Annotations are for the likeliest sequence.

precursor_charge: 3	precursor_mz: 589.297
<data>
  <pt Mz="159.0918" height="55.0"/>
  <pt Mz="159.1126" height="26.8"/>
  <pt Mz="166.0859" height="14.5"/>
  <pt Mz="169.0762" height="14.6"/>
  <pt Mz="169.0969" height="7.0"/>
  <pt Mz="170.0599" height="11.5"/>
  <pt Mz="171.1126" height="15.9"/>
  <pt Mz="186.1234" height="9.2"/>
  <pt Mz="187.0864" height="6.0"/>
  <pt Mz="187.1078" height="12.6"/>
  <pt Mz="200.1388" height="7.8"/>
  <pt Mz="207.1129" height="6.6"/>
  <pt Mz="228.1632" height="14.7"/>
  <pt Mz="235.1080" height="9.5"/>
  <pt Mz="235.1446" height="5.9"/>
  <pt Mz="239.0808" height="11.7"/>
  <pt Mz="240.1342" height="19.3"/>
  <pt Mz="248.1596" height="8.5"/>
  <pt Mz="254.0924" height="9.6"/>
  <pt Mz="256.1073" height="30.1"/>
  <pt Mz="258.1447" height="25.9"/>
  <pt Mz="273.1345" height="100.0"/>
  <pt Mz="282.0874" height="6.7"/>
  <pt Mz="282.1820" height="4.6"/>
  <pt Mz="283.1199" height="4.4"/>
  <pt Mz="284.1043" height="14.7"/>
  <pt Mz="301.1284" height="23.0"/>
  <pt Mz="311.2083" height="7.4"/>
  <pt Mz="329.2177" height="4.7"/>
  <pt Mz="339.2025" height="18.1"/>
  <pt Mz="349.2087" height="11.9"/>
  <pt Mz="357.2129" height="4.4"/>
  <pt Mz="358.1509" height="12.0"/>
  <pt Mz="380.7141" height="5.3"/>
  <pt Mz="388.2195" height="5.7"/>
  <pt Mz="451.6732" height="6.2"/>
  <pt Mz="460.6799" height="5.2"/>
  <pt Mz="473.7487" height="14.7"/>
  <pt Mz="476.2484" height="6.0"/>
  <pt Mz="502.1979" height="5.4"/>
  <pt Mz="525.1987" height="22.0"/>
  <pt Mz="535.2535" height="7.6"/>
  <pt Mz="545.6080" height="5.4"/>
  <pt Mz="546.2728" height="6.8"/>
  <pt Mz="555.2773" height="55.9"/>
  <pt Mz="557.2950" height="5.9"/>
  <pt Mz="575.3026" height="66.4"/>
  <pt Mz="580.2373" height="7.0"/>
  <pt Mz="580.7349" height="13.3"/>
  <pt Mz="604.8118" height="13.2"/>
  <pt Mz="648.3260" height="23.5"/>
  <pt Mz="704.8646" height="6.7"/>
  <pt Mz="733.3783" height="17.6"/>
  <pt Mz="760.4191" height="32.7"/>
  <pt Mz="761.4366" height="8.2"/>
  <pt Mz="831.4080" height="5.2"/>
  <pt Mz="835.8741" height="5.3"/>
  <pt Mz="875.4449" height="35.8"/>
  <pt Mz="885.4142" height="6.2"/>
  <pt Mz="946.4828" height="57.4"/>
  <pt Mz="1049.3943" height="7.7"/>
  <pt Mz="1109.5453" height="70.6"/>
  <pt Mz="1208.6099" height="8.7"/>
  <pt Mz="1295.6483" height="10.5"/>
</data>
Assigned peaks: 273.13 -> a2 | 1109.55 -> y9 | 575.30 -> y5 | 946.48 -> y8 | 555.28 -> y9^2+ | 159.09 -> immonium W | 875.44 -> y7 | 760.42 -> y6 | 159.11 -> internal SV-28 | 258.14 -> internal GLS | 648.33 -> y11^2+ | 301.13 -> b2 | 240.13 -> internal GLS-18 | 733.38 -> y13^2+ | 171.11 -> internal GL | 473.75 -> y8^2+ | 284.10 -> b2-17 | 604.81 -> y10^2+ | 187.11 -> internal SV | 358.15 -> b3 | 349.21 -> y3 | 1295.65 -> y11 | 235.11 -> internal YA | 1208.61 -> y10 | 248.16 -> y2 | 535.25 -> internal YADK(cam) | 169.10 -> internal SV-18 | 546.27 -> y9-18^2+ | 704.86 -> y12^2+ | 207.11 -> internal YA-28 | 557.30 -> y5-18 | 380.71 -> y6^2+ | 357.21 -> internal GLSV | 283.12 -> b2-18
Likeliest peptide: NWGLSVYADK(cam)PETTK
How sure: 0.90
Modifications: carbamidomethylation on K10 | Chemical formula: C79H120N20O26 | From protein: Alpha-1-acid glycoprotein 1 (ORM1, P02763) | Protein positions: 139-153 | Taxon: Homo sapiens

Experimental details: The sample was sourced from Homo sapiens. Digestion enzyme: trypsin. Method used for fragmentation: HCD.